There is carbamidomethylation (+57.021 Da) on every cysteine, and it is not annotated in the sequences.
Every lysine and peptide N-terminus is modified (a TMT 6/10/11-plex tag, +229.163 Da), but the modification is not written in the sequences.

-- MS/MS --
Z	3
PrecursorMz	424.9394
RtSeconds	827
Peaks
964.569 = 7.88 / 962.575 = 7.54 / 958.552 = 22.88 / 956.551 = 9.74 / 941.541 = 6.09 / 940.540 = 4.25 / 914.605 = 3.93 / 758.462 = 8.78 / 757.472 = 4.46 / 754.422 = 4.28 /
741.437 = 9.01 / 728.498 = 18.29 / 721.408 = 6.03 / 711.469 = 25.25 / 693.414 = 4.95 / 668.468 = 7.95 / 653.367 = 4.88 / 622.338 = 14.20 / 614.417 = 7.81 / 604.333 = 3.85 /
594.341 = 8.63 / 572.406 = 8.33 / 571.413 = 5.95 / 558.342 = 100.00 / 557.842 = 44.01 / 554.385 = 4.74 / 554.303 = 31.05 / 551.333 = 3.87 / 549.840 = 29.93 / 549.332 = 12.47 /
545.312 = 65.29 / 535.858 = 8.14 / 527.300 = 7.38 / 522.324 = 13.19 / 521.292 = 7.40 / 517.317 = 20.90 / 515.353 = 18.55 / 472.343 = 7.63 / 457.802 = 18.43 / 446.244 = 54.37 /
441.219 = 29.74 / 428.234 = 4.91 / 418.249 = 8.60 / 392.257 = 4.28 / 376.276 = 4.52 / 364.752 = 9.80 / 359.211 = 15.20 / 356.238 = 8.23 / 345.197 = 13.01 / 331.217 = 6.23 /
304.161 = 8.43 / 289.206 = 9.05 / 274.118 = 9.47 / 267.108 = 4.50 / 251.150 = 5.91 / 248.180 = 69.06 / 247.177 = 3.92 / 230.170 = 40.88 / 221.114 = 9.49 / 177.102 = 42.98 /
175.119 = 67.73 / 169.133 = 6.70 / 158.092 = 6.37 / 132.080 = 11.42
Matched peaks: y1 (175.119), b3 (545.312), b2 (446.244), intact tag (230.170), y4-NH3 (711.469), a3 (517.317), y2-NH3 (515.353), y6²⁺ (457.802), y4 (728.498), b1 (359.211), y4²⁺ (364.752), b5 (741.437), a2 (418.249), y4-NH3²⁺ (356.238), y3-NH3 (614.417), b3-H2O (527.300), y1-NH3 (158.092), a1 (331.217), b2-H2O (428.234), int. PVK (554.385), y6 (914.605)
Possible identities: {"ESVPVKR": "90%"}
Precursor neutral mass: 1271.796 Da

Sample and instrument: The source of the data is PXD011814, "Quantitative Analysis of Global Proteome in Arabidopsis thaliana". This one is from Arabidopsis thaliana. The sample: material: seedling. Proteins were subjected to digestion with trypsin. The instrument was Q Exactive, and the fragmentation method was HCD.